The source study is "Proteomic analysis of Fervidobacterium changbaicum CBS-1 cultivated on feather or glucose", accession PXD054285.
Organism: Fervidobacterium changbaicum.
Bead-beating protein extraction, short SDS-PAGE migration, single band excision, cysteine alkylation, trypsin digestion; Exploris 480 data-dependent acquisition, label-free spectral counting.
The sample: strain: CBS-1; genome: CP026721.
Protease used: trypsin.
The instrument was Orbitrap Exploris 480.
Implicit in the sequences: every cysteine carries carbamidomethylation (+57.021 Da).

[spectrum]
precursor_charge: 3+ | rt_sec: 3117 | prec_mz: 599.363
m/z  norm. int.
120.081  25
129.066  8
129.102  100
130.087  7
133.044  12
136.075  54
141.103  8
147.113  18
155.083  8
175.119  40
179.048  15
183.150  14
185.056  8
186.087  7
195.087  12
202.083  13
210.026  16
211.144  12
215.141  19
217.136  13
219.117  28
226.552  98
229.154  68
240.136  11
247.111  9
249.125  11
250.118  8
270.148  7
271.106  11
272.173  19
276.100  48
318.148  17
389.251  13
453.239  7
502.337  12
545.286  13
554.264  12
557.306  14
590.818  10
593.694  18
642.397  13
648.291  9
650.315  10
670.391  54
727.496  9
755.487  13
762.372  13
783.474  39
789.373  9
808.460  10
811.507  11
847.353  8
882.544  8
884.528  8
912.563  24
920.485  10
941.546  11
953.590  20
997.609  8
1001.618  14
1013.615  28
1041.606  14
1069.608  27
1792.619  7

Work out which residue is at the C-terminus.
R (arginine).

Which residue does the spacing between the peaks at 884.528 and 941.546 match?
The difference is 57.018, which corresponds to glycine (G), residue mass 57.021.

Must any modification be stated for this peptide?
The answer is no.

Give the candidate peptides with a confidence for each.
  ARELSLITGQKPLITR: 0.99

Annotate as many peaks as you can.
175.119 is y1, 389.251 is y3, 502.337 is y4, 727.496 is y6, 912.563 is y8, 1013.615 is y9, 557.306 is b5, 670.391 is b6, 783.474 is b7, 884.528 is b8, 941.546 is b9, 1069.608 is b10, 453.239 is b4-17, 270.148 is b5-18^2, 642.397 is a6, 1041.606 is a10, 593.694 is precursor-17^3

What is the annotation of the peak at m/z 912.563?
Identity of m/z 912.563: y8 - the last 8 residues (GQKPLITR), charge 1+.

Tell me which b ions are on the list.
b5, b6, b7, b8, b9 and b10.